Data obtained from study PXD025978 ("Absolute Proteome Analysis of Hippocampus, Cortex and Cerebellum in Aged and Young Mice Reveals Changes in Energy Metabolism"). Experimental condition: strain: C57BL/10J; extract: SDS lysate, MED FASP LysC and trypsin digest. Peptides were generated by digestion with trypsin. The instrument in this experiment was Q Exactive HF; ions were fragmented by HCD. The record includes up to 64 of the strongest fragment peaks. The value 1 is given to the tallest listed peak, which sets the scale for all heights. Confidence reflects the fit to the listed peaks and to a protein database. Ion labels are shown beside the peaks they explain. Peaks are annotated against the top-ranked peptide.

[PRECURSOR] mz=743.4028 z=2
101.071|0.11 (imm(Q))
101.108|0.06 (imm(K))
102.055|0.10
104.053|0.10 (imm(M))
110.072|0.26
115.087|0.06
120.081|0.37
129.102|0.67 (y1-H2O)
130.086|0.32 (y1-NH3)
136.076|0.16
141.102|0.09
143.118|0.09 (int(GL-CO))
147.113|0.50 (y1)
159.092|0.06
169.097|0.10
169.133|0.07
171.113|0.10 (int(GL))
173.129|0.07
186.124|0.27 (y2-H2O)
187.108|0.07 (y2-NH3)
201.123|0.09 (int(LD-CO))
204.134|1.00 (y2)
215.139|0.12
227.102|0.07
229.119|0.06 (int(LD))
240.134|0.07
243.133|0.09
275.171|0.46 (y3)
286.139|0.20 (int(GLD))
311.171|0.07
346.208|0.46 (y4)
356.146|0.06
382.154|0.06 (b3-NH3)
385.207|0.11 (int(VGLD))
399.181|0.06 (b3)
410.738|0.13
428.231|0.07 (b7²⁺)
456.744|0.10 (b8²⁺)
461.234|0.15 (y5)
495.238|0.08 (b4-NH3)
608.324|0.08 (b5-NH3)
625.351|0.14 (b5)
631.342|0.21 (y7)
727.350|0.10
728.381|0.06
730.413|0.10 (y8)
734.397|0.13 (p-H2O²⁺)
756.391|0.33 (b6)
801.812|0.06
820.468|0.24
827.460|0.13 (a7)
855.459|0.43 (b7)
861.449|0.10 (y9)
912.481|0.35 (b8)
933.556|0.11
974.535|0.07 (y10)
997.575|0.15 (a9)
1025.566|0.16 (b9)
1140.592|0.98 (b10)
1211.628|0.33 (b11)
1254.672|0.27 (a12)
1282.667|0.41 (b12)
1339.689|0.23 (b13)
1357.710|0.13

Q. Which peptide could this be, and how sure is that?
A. (-17.03)-QMRILMVGLDAAGK
Confidence: near certain, 99%

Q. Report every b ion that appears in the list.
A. b3, b5, b6, b7, b8, b9, b10, b11, b12 and b13.

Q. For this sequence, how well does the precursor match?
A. The theoretical m/z is 743.3994, which gives an error of +4.5 ppm.